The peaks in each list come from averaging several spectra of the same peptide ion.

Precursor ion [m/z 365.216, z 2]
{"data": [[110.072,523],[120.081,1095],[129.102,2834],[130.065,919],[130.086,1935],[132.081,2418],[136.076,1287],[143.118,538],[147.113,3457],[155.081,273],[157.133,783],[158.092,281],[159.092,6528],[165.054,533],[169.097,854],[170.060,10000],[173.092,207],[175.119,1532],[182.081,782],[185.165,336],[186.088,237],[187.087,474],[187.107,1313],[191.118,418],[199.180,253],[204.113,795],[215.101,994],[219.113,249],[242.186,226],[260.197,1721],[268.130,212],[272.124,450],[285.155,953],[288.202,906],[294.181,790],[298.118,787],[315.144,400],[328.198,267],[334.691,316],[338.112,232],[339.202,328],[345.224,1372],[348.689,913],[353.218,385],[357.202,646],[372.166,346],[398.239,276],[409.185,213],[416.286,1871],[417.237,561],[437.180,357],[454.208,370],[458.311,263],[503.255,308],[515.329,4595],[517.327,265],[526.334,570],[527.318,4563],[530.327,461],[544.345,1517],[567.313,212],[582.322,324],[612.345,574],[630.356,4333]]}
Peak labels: y1-17 at 158.092, y1 at 175.119, a2 at 187.107, b2 at 215.101, b3 at 272.124, y2 at 288.202, y3-17 at 328.198, y3 at 345.224, y4 at 458.311, y5 at 515.329, y6-18 at 612.345, y6 at 630.356
Best hit: VDGLGIR, probability 0.99
Modifications: none
Theoretical neutral mass: 728.4181 Da
Cleavages seen: 6 of 6

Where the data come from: Species of origin: Escherichia coli. Fragmentation was done with HCD.